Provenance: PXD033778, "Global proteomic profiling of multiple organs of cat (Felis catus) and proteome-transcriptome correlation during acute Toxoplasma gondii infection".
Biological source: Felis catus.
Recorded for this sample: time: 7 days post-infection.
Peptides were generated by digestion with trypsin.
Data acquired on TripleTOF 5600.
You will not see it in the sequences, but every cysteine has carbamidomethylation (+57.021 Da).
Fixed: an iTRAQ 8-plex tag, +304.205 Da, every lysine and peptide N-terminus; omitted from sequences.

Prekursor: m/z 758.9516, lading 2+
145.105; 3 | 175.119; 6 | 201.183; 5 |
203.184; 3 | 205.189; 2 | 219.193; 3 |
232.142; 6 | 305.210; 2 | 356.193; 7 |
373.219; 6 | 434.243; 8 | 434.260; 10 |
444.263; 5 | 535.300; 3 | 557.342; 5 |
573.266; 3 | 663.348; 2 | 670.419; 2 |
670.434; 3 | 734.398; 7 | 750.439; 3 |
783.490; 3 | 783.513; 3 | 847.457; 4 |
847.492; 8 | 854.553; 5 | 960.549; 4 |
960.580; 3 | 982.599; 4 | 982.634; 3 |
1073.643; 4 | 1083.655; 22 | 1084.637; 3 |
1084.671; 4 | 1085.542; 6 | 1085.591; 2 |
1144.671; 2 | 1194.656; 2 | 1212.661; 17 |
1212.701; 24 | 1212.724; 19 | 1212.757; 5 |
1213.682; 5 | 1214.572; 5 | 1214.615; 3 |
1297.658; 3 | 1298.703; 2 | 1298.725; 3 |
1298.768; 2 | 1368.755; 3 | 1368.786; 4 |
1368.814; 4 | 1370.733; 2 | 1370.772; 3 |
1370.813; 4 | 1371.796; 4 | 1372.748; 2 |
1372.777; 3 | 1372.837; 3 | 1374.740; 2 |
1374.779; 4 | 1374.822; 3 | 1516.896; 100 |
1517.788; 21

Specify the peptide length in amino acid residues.
Its length is 11 residues.

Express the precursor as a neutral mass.
1515.889 Da; that is (m/z − 1.00728) times 2.

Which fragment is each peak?
y1 (175.119), y3 (373.219), y4 (444.263), y5 (557.342), y6 (670.419), y7 (783.513), y8 (854.553), y9 (982.599), y10 (1083.655), b1 (434.260), b2 (535.300), b4 (734.398), b5 (847.492), b6 (960.580), b7 (1073.643), b8 (1144.671), y3-NH3 (356.193), parent-NH3^2 (750.439), parent (1516.896)

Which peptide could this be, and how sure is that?
ETQALILAPTR
Confidence: very strong
Also possible: none

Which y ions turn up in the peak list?
y1, y3, y4, y5, y6, y7, y8, y9 and y10.

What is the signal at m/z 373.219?
mz=373.219; ion=y3; description=the last 3 residues (PTR), charge 1+